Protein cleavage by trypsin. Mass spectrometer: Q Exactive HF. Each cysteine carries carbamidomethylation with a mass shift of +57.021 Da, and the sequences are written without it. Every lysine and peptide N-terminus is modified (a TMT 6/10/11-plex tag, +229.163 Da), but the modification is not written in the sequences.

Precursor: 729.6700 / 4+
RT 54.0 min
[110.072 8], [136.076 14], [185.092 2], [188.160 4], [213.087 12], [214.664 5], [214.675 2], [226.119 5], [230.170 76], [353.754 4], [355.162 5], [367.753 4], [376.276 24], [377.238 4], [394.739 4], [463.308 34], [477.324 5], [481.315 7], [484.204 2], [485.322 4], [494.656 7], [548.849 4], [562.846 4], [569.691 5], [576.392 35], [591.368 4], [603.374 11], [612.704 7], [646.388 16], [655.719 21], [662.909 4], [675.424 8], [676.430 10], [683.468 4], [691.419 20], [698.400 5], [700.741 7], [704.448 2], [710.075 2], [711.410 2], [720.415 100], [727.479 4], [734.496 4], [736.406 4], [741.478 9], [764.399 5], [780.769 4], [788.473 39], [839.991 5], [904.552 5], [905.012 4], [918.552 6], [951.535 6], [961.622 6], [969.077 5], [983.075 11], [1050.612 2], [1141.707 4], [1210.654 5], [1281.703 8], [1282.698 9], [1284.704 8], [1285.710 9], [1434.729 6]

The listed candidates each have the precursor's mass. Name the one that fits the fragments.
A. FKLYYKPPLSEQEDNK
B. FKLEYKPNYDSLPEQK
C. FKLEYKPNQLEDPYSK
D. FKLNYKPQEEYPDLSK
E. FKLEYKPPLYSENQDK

FKLNYKPQEEYPDLSK, option D. Count the b and y ions that match: 4 for A, 4 for B, 7 for C, 23 for D and 4 for E.

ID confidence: 90%
Explained peaks: 376.276 -> y1, 463.308 -> y2, 576.392 -> y3, 691.419 -> y4, 788.473 -> y5, 394.739 -> y5^2, 951.535 -> y6, 1434.729 -> y10, 377.238 -> b1, 734.496 -> b2, 367.753 -> b2^2, 961.622 -> b4, 481.315 -> b4^2, 562.846 -> b5^2, 741.478 -> b6^2, 494.656 -> b6^3, 569.691 -> b8^3, 918.552 -> b9^2, 612.704 -> b9^3, 983.075 -> b10^2, 655.719 -> b10^3, 710.075 -> b11^3, 780.769 -> b13^3, 185.092 -> internal PD-CO, 213.087 -> internal PD, 226.119 -> internal PQ, 355.162 -> internal PQE, 484.204 -> internal PQEE, 136.076 -> imm Y, 230.170 -> whole tag